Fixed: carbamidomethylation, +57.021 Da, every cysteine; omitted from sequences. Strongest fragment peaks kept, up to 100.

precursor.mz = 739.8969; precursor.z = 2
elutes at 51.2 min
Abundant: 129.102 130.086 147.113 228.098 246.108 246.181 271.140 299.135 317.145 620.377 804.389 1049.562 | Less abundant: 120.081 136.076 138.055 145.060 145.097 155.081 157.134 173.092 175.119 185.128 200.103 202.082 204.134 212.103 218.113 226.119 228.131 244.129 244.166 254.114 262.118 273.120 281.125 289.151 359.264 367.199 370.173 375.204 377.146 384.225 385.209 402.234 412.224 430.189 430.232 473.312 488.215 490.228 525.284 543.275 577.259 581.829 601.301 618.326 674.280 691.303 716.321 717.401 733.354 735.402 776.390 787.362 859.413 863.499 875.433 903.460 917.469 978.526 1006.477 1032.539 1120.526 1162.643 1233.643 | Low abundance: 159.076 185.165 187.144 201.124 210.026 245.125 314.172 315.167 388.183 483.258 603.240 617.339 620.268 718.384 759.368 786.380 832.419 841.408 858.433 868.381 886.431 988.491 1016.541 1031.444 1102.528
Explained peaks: {"147.11": "y1", "246.18": "y2", "359.26": "y3", "473.31": "y4", "620.38": "y5", "735.40": "y6", "863.50": "y7", "978.53": "y8", "1049.56": "y9", "525.28": "y9^2", "1162.64": "y10", "581.83": "y10^2", "617.34": "y11^2", "145.06": "b2", "246.11": "b3", "317.15": "b4", "430.23": "b5", "859.41": "b9", "1006.48": "b10", "1120.53": "b11", "129.10": "y1-H2O", "130.09": "y1-NH3", "717.40": "y6-H2O", "718.38": "y6-NH3", "1032.54": "y9-NH3", "228.10": "b3-H2O", "299.14": "b4-H2O", "412.22": "b5-H2O", "483.26": "b6-H2O", "841.41": "b9-H2O", "1102.53": "b11-H2O", "218.11": "a3", "289.15": "a4", "402.23": "a5", "145.10": "int TA-CO", "155.08": "int TA-H2O", "157.13": "int AI-CO", "159.08": "int GT", "173.09": "int TA", "185.13": "int AI", "244.13": "int DK", "262.12": "int FN", "315.17": "int ADK", "375.20": "int FNL", "377.15": "int DFN", "430.19": "int ADKD", "490.23": "int DFNL", "120.08": "immonium F"}
Sequence: SGTAIADKDFNLVK (99%)
PTMs: none | Elemental formula: C65H107N17O22 | Precursor error: +1.1 ppm | Share of listed intensity explained: 71% | Protein match: Methyl-accepting chemotaxis protein (TDE_2549, Q73JZ0) | Location: 202-215 | Organism: Treponema denticola | Residues the ladder does not order: S1-G2

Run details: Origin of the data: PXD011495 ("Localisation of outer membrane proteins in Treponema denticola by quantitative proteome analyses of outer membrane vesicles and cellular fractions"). The sample is from Treponema denticola ATCC 35405. Sample conditions: strain: ATCC 35405. Peptides were produced with trypsin as the protease. Acquired on Q Exactive.